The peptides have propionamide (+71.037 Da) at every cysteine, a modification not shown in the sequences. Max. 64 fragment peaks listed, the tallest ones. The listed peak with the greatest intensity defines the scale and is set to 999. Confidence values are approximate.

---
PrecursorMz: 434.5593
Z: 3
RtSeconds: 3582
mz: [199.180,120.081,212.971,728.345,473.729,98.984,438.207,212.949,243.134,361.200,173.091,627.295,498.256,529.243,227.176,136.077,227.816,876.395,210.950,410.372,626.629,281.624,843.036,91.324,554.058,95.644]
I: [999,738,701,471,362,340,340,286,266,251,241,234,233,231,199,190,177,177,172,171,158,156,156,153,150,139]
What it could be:
  LLEAFTEHWR | near certain, 99%
Molecular formula: C61H88N16O16
Theoretical neutral mass: 1300.6564 Da
Mass error: -0.3 ppm
Bond coverage: 7 of 9
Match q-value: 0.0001
Species: Bos taurus
Measured neutral mass: 1300.656 Da
Residues whose order the peaks leave open: W9-R10
Peak assignments:
* 199.18 = a2
* 120.08 = imm F
* 728.35 = y5
* 473.73 = y7^2
* 438.21 = y6^2
* 243.13 = int. LE
* 361.20 = y2
* 627.30 = y4
* 498.26 = y3
* 529.24 = y8-H2O^2
* 227.18 = b2

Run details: The origin of the sample is Bos taurus. Protease for the digest: trypsin. The instrument used was Q Exactive HF.